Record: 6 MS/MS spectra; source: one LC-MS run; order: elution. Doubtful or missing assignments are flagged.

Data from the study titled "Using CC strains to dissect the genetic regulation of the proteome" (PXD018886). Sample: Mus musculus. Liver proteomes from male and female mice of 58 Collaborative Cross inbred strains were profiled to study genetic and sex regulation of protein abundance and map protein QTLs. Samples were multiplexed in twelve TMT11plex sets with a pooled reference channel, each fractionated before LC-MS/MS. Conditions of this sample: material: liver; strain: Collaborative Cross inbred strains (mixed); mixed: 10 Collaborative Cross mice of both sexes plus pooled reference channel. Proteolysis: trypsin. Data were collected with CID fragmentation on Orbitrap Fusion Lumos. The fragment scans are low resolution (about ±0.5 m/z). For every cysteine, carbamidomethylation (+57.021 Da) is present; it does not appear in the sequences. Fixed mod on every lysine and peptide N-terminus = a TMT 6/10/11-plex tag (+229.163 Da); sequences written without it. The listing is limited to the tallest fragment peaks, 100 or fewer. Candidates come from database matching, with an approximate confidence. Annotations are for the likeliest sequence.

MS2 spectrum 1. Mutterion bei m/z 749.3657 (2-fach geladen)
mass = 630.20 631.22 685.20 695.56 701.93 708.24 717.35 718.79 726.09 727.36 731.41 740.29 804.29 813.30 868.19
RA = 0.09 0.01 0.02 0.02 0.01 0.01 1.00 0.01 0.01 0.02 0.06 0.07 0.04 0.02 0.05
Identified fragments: b4+ 630.20 | b4+ iso1 631.22 | precursor-H2O++ 740.29 | y7+ 868.19
Top candidate: LATDMGTM(+15.99)QER
Conf.: 0.20
Close rivals: LATDM(+15.99)GTMQER (confidence 0.15); something else (confidence 0.65)

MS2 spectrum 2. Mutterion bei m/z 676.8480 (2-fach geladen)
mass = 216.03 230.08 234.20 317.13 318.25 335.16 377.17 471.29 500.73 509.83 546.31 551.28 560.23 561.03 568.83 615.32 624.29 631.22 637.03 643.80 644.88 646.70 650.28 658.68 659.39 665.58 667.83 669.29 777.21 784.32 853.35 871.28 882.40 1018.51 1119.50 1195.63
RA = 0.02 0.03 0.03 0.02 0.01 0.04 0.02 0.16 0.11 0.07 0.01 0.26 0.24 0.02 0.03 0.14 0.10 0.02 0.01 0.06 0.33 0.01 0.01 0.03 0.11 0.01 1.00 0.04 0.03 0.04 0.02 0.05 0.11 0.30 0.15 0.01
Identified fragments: y2+ 234.20 | y3+ 335.16 | b2+ 471.29 | b3-NH3+ 551.28 | precursor-H2O++ 667.83 | b4+ 669.29 | b5+ 784.32 | b6-H2O+ 853.35 | b6+ 871.28 | y8+ 882.40 | b7+ 1018.51 | b8+ 1119.50
Top candidate: LQPTDSFTQS
Conf.: 0.99
Share of listed intensity explained: 60%
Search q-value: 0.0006
Source protein: Phenazine biosynthesis-like domain-containing protein 1 (Pbld1, Q9DCG6)
Termini: one end was not made by the enzyme
Stretches of unproven order: L1-Q2, P3-T4, Q9-S10

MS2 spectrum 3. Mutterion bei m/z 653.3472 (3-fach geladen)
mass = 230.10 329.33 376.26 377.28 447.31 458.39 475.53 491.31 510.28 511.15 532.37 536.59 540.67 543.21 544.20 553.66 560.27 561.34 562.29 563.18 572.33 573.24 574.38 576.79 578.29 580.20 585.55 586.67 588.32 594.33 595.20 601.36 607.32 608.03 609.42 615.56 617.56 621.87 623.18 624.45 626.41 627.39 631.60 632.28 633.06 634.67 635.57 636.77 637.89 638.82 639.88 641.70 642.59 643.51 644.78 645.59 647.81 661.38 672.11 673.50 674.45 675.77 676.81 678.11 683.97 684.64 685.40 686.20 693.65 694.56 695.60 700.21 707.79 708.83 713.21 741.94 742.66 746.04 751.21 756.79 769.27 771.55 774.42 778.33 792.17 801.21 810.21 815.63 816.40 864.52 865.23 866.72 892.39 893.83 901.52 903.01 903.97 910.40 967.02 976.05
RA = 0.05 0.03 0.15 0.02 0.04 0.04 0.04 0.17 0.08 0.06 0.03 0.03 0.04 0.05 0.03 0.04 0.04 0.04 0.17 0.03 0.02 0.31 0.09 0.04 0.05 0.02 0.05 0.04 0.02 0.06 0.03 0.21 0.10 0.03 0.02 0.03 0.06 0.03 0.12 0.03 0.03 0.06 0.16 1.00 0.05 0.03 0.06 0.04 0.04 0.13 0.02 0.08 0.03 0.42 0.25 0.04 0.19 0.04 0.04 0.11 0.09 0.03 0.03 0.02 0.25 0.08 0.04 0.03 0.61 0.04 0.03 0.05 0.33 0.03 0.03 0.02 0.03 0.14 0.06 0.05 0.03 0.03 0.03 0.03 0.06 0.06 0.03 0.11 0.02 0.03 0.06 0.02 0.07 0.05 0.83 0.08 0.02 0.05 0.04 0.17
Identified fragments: b1+ 329.33 | y1+ 376.26 | y1+ iso1 377.28 | y2+ 447.31 | b2+ 458.39 | b3+ 573.24 | b3+ iso1 574.38 | b9++ 643.51 | y4+ 673.50 | y10-H2O++ 684.64 | y10++ 693.65 | y12++ 815.63
Top candidate: VEDLSTCNDLIAK with a sodium ion in place of a proton (+21.982 Da) (unlocalised)
Conf.: 0.90
Source protein: Oxysterol-binding protein 1 (Osbp, Q3B7Z2)

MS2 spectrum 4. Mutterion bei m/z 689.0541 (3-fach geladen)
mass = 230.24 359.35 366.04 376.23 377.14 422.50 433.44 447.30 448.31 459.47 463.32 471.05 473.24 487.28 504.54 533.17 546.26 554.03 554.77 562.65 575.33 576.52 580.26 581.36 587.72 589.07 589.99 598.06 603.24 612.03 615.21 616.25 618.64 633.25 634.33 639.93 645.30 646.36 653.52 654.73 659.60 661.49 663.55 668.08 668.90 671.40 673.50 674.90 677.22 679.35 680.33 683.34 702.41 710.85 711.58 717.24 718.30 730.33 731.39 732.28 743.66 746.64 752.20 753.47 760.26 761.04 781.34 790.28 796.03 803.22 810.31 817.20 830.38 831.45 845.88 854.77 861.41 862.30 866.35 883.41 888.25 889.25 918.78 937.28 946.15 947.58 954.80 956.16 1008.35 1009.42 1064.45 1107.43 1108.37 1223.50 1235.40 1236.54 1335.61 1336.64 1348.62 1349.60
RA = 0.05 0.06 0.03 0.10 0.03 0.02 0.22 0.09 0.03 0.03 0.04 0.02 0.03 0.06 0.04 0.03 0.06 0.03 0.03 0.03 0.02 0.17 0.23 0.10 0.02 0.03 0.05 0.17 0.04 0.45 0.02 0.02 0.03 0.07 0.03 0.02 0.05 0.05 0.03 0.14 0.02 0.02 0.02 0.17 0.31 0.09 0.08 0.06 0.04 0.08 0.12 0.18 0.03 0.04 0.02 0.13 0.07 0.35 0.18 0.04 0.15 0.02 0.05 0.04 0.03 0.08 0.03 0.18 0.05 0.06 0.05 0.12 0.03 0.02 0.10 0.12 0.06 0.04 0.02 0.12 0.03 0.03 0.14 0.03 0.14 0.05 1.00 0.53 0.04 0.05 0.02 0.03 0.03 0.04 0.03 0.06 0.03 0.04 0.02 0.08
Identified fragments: -
Top candidate: unknown

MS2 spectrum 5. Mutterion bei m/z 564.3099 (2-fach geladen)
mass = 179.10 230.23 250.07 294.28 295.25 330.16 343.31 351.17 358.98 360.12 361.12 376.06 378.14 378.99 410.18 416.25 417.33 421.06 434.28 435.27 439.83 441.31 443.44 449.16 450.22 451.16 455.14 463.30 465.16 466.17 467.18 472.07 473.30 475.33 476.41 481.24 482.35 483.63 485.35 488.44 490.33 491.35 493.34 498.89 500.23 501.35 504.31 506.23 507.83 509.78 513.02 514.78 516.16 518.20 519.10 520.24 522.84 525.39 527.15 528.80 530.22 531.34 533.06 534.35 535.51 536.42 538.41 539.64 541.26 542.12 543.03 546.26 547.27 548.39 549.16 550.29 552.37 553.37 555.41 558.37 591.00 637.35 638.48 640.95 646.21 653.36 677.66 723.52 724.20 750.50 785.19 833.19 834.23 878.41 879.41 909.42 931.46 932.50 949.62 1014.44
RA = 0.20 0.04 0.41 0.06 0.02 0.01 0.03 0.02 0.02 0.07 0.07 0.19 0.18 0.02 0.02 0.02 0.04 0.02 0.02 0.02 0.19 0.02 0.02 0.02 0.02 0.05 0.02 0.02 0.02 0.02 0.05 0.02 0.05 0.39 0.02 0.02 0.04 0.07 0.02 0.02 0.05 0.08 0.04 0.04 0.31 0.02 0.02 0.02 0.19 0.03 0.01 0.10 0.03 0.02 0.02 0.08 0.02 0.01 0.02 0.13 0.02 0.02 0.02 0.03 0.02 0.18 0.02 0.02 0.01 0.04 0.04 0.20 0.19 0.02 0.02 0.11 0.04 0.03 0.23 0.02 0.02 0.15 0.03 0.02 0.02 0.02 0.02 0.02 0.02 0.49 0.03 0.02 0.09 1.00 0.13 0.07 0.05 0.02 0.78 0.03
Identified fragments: y1+ 179.10 | y2+ 250.07 | b1+ 343.31 | y3-H2O+ 360.12 | y3-NH3+ 361.12 | y3+ 378.14 | y3+ iso1 378.99 | b2+ 490.33 | y4+ 491.35 | precursor-H2O++ 555.41 | b3+ 637.35 | b3+ iso1 638.48 | b4+ 750.50 | b5+ 878.41 | b5+ iso1 879.41 | b6+ 949.62
Top candidate: IFFIQAC
Conf.: 0.90
Close rivals: LFFIQAC (confidence 0.05)
Share of listed intensity explained: 49%
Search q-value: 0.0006
Termini: one end was not made by the enzyme
Stretches of unproven order: none

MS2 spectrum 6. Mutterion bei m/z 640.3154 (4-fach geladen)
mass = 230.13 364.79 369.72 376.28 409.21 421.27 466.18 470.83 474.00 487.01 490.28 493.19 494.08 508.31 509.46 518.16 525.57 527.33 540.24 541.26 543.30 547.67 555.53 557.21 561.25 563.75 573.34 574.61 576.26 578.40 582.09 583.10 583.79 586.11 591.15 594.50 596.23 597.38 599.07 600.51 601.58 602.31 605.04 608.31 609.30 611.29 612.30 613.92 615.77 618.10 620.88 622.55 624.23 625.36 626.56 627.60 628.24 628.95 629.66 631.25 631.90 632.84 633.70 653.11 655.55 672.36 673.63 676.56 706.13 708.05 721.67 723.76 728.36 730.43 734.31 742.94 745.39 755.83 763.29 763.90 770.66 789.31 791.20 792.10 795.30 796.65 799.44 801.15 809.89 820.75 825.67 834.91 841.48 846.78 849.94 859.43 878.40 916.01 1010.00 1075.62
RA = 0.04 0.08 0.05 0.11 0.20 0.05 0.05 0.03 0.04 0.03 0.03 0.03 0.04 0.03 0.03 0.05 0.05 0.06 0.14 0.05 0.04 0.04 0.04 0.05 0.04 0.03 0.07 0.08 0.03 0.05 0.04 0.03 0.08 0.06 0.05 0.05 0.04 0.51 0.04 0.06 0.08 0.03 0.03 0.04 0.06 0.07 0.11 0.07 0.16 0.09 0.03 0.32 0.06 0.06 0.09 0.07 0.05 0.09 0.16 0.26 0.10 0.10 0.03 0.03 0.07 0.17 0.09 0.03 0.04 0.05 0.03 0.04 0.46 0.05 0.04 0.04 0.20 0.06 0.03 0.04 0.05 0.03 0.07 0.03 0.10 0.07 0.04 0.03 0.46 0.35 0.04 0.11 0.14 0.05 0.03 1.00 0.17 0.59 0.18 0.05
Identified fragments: -
Top candidate: none found